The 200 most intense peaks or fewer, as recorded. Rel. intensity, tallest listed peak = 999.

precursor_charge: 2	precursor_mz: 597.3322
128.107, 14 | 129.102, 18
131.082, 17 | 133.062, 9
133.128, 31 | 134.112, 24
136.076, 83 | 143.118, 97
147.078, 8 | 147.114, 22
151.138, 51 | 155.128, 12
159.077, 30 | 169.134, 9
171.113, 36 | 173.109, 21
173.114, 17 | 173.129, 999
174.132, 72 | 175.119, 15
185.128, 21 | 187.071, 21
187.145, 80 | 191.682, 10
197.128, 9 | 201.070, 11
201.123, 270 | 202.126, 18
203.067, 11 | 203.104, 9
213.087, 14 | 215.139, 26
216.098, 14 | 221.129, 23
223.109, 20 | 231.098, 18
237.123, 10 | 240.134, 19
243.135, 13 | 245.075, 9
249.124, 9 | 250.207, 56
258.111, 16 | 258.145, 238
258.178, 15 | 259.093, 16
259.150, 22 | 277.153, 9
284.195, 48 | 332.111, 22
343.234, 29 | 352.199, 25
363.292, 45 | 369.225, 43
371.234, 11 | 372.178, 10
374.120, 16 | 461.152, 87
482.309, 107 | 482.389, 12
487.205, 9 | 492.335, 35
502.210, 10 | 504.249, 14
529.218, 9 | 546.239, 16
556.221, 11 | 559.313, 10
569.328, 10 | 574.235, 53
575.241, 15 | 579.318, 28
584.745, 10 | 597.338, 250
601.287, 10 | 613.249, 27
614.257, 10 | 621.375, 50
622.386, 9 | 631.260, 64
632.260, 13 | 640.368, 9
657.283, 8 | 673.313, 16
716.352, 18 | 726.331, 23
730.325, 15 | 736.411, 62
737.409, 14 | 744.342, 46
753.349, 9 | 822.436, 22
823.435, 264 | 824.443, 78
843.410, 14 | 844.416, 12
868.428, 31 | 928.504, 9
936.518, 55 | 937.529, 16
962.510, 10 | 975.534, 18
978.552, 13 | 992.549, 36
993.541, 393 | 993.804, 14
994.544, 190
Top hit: SLGLSDEEIVK(+4.03) 99%
Elemental formula: C51H84[2H]4N12O20 | Theoretical neutral mass: 1192.6489 Da | Precursor error: +0.8 ppm | Intensity explained: 68% | Cleavages seen: 9 of 10 | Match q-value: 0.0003 | Residues the ladder does not order: S1-L2
Fragment annotation: [(133.128, "y1-H2O"), (134.112, "y1-NH3"), (143.118, "int(LG-CO)"), (151.138, "y1"), (171.113, "int(LG)"), (173.129, "a2"), (174.132, "a2 isotope"), (201.123, "b2"), (202.126, "b2 isotope"), (203.067, "int(SD)"), (215.139, "int(EI-CO)"), (231.098, "int(EE-CO)"), (240.134, "b3-H2O"), (243.135, "int(EI)"), (245.075, "int(DE)"), (250.207, "y2"), (258.145, "b3"), (259.093, "int(EE)"), (259.150, "b3 isotope"), (284.195, "int(LGL)"), (332.111, "int(SDE)"), (343.234, "a4"), (363.292, "y3"), (371.234, "b4"), (372.178, "int(EEI)"), (374.120, "int(DEE)"), (461.152, "int(SDEE)"), (487.205, "int(DEEI)"), (492.335, "y4"), (621.375, "y5"), (736.411, "y6"), (737.409, "y6 isotope"), (823.435, "y7"), (824.443, "y7 isotope"), (936.518, "y8"), (937.529, "y8 isotope"), (975.534, "y9-H2O"), (993.541, "y9"), (994.544, "y9 isotope")]

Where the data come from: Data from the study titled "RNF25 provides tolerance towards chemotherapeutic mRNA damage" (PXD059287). Derived from Homo sapiens. Experimental condition: strain: HAP1; material: cells; dose: 5 µM; time: 4 hours; extract: diGly (ubiquitin remnant) peptide enrichment. Cleaved with trypsin. The instrument in this experiment was Q Exactive Plus; ions were fragmented by HCD.